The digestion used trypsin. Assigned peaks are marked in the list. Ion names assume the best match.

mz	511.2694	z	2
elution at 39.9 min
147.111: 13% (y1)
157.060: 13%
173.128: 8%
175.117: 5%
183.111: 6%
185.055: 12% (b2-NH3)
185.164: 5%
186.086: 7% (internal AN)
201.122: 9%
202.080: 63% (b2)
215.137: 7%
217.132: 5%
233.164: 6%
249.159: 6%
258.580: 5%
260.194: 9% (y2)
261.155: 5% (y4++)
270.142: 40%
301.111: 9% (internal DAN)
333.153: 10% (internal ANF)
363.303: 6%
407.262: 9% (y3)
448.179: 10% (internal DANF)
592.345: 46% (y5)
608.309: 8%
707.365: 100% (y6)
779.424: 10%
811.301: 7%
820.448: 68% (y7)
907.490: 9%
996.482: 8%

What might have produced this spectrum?
SNIDANFLK
Estimated probability: 99%
Competing matches: none close

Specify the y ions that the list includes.
y1, y2, y3, y4, y5, y6 and y7.

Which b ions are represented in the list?
b2.

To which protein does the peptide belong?
26S proteasome regulatory subunit 10B homolog A (RPT4A, Q9SEI3), residues 195 to 203; the same sequence is also encoded elsewhere (other genes: 4).